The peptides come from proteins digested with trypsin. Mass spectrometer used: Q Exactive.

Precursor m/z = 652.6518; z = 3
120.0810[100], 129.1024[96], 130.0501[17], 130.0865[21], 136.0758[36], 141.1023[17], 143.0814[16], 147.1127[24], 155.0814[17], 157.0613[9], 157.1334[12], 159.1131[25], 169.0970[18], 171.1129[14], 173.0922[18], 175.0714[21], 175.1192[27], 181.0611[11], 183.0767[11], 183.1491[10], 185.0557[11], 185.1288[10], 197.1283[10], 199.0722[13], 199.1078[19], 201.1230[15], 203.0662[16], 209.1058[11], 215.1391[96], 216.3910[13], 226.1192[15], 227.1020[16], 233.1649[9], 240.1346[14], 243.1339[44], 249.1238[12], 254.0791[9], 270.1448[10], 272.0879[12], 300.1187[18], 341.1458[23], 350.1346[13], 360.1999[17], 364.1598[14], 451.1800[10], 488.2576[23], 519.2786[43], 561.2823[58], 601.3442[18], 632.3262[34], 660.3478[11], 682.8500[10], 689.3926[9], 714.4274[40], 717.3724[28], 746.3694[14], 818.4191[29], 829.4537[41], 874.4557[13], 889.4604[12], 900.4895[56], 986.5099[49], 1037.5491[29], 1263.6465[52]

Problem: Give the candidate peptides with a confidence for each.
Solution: IESDFTPEHADLIQGQR
P(correct): 99%

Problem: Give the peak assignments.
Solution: y1 175.1192 | y3 360.1999 | y4 488.2576 | y5 601.3442 | y6 714.4274 | y7 829.4537 | y8 900.4895 | y9 1037.5491 | y9^2 519.2786 | y11 1263.6465 | y11^2 632.3262 | y12^2 682.8500 | b2 243.1339 | a2 215.1391 | int TP-CO 171.1129 | int SD-CO 175.0714 | int SD-H2O 185.0557 | int TP 199.1078 | int SD 203.0662 | int PE 227.1020 | int FT 249.1238 | int SDF 350.1346 | int PEH 364.1598 | int SDFT 451.1800 | F immonium 120.0810

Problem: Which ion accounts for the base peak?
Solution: At m/z 120.0810: F immonium, corresponding to the immonium ion of phenylalanine.